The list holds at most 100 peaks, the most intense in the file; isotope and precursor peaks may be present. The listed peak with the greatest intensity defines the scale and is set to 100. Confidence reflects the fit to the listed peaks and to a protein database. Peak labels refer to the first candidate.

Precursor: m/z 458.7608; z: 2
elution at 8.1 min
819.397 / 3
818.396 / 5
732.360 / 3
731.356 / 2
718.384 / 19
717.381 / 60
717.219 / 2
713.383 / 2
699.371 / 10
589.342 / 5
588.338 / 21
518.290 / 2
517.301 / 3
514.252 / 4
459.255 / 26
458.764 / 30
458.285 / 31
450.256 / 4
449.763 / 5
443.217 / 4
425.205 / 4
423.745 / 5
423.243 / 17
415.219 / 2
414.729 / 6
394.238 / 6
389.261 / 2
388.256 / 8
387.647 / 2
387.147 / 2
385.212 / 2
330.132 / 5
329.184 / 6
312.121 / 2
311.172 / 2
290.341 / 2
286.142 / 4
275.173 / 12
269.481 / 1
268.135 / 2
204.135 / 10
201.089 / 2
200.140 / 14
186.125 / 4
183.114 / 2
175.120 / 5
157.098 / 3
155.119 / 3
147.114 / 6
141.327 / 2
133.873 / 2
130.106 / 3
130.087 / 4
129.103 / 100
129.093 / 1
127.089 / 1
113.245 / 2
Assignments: 147.11 [y1]; 275.17 [y2]; 388.26 [y3]; 517.30 [y4]; 588.34 [y5]; 717.38 [y6]; 200.14 [b2]; 329.18 [b3]; 129.10 [y1-H2O]; 130.09 [y1-NH3]; 699.37 [y6-H2O]; 183.11 [b2-NH3]; 311.17 [b3-H2O]; 458.76 [parent^2+]; 201.09 [int. AE]; 312.12 [int. EAE-H2O]; 330.13 [int. EAE]; 443.22 [int. EAEL]; 130.11 [y1-H2O iso1]; 389.26 [y3 iso1]; 589.34 [y5 iso1]; 718.38 [y6 iso1]
Leading candidate: KAEAELQK - leaning; else AKEAELQK - doubtful
The order of two neighbouring residues is in doubt.

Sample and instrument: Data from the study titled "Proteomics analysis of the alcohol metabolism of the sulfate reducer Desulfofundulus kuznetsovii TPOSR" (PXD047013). Organism: Desulfofundulus sp. TPOSR. The sample: strain: TPOSR (DSM 110707); genome: GCF_011393055.1; material: cells; treatment: lactate (20 mM) as electron donor; time: mid-exponential phase. Digestion: trypsin. Spectra from Orbitrap Exploris 480, fragmentation method HCD.